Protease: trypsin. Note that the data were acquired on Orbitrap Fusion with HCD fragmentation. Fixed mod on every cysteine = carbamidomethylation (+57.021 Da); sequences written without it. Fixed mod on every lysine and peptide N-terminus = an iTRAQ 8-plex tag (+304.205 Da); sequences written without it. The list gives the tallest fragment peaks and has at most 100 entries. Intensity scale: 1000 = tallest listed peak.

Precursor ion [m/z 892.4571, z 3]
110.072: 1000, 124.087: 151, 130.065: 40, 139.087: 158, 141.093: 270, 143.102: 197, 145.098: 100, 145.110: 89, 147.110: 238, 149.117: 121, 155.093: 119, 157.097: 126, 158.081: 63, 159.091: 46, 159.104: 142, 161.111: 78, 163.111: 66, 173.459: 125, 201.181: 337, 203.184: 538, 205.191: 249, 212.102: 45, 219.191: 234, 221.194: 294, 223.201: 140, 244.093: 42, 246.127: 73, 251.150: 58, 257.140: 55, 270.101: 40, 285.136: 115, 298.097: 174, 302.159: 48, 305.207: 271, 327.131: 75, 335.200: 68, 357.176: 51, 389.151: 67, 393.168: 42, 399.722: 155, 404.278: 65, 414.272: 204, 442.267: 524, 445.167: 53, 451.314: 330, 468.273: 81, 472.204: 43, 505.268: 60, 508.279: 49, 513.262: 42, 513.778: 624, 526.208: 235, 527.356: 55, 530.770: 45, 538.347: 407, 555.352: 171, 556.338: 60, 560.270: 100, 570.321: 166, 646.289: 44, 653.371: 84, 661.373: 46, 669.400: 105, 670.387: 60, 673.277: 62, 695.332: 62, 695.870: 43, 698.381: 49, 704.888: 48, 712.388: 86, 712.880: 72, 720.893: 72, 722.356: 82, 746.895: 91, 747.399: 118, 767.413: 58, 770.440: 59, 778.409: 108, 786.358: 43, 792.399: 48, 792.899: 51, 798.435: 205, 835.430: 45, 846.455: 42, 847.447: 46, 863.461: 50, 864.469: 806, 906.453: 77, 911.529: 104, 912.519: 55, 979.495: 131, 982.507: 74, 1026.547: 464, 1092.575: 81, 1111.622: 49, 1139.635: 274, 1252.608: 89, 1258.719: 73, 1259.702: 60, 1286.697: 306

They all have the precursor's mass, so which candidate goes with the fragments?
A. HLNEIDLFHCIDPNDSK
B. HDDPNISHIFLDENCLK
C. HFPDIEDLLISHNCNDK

Candidate A. Ion matches (b and y): 24 for A, 2 for B and 2 for C.

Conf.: 99%
Peak labels: H immonium (110.072); internal PN (212.102); internal NE (244.093); internal FH-CO (257.140); internal HC-CO (270.101); internal FH (285.136); internal HC (298.097); internal DPN (327.131); b3(2+) (335.200); internal LNE (357.176); b4(2+) (399.722); a1 (414.272); b1 (442.267); y1 (451.314); internal NEID (472.204); b6-NH3(2+) (505.268); b6(2+) (513.778); internal HCID (526.208); a2 (527.356); y2 (538.347); b2 (555.352); b7(2+) (570.321); y3 (653.371); b3 (669.400); y9(2+) (695.332); b9(2+) (712.388); y4 (767.413); a4 (770.440); b10(2+) (792.399); b10(2+) 13C (792.899); b4 (798.435); y5-H2O (846.455); y5-NH3 (847.447); y5 (864.469); b12(2+) (906.453); b5 (911.529); y6 (979.495); b6 (1026.547); y7 (1092.575); b7 (1139.635); y8 (1252.608); b8 (1286.697)